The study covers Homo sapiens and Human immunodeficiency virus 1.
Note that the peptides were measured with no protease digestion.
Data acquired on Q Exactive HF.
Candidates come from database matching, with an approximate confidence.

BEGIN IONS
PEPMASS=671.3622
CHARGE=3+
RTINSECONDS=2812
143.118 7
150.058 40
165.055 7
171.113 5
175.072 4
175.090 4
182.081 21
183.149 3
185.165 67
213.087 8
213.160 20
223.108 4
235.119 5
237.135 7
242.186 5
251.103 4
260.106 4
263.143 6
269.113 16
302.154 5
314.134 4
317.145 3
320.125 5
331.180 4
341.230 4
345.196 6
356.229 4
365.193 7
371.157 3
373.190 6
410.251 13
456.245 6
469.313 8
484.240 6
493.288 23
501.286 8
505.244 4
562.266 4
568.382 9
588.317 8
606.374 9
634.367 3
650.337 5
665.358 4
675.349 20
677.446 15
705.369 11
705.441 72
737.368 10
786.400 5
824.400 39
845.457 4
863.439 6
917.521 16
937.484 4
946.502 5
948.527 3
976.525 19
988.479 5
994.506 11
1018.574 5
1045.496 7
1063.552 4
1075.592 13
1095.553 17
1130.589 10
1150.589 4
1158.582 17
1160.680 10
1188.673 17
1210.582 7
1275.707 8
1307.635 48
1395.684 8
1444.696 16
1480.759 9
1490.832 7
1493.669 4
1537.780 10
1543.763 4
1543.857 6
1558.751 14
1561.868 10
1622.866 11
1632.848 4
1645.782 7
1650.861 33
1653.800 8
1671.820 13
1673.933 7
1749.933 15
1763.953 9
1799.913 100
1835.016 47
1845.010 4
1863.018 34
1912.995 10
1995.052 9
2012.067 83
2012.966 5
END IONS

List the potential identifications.
VLKQVHPDTGISSKAMGIM
Estimated confidence: firm, 99%

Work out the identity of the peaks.
150.06 -> y1 +M | 263.14 -> y2 +I | 650.34 -> y6 | 737.37 -> y7 +S | 824.40 -> y8 +S | 937.48 -> y9 +I | 994.51 -> y10 +G | 1095.55 -> y11 +T | 1210.58 -> y12 +D | 1307.64 -> y13 +P | 1444.70 -> y14 +H | 1543.76 -> y15 +V | 1671.82 -> y16 +Q | 1799.91 -> y17 +K | 1913.00 -> y18 +L | 213.16 -> b2 +VL | 469.31 -> b4 +KQ | 568.38 -> b5 +V | 705.44 -> b6 +H | 917.52 -> b8 +PD | 1018.57 -> b9 +T | 1075.59 -> b10 +G | 1188.67 -> b11 +I | 1275.71 -> b12 +S | 1490.83 -> b14 +SK | 1561.87 -> b15 +A | 1749.93 -> b17 +MG | 1863.02 -> b18 +I | 302.15 -> y3-H2O | 1653.80 -> y16-H2O | 1543.86 -> b15-H2O | 1845.01 -> b18-H2O | 185.17 -> a2 | 677.45 -> a6 | 1160.68 -> a11 | 1835.02 -> a18 | 665.36 -> precursor-H2O+++ | 2012.07 -> precursor | 143.12 -> GI-CO internal | 171.11 -> GI internal | 175.07 -> SS internal | 213.09 -> PD internal | 235.12 -> HP internal | 237.14 -> VH internal | 242.19 -> LK internal | 260.11 -> AMG internal | 314.13 -> PDT internal | 331.18 -> KAM internal | 356.23 -> KQV internal | 365.19 -> QVH internal | 371.16 -> PDTG internal | 373.19 -> AMGI internal | 484.24 -> PDTGI internal | 493.29 -> KQVH internal

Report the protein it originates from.
Histone H2B type 3-B (H2BC26, Q8N257, Homo sapiens), residues 45 to 63; number of other genes with the same peptide: 13.

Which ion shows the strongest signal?
The peak at m/z 1799.913 comes from y17, that is, the last 17 residues (KQVHPDTGISSKAMGIM), charge 1+.

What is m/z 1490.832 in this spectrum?
The identity of the m/z 1490.832 peak is b14: the first 14 residues (VLKQVHPDTGISSK), charge 1+.